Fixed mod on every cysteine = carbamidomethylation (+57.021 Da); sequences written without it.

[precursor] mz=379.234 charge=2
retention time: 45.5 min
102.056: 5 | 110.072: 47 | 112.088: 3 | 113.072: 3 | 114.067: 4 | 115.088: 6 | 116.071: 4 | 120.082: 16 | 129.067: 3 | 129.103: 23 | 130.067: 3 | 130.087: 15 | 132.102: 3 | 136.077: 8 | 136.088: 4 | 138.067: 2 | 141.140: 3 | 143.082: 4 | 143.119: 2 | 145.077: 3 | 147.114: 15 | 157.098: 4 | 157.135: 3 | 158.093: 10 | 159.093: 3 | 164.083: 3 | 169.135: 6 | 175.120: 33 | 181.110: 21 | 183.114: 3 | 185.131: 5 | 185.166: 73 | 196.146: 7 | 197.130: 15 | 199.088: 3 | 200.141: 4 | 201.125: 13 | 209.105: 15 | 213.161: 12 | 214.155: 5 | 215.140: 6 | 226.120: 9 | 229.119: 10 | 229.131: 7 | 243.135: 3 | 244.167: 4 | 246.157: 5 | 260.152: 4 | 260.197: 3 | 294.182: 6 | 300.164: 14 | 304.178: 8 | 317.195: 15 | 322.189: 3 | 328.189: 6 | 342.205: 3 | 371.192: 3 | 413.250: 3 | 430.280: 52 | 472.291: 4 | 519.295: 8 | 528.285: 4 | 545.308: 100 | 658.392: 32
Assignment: VLDLAAR 0.99
PTMs: none
Elemental formula: C33H60N10O10
Theoretical neutral mass: 756.4494 Da
Share of listed intensity explained: 55%
Bonds covered: 6 of 6
Protein: ATP-dependent RNA helicase DHH1 (DHH1, Q5AAW3)
Protein's organism: Candida albicans
Identified fragments:
imm R-NH3	112.088
internal AA-CO	115.088
internal AA	143.082
internal LA-CO	157.135
y1-NH3	158.093
y1	175.120
internal LA	185.131
a2	185.166
internal LD-CO	201.125
b2	213.161
internal LD	229.119
y2-NH3	229.131
y2	246.157
y3	317.195
b3	328.189
internal LDL	342.205
internal DLAA	371.192
y4-NH3	413.250
y4	430.280
y5-NH3	528.285
y5	545.308
y6	658.392

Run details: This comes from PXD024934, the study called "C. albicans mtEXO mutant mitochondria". Sample organism: Candida albicans. Experimental condition: material: isolated mitochondria; extract: FASP trypsin digest. Digest: trypsin. The instrument was LTQ Orbitrap Elite, and the fragmentation method was HCD.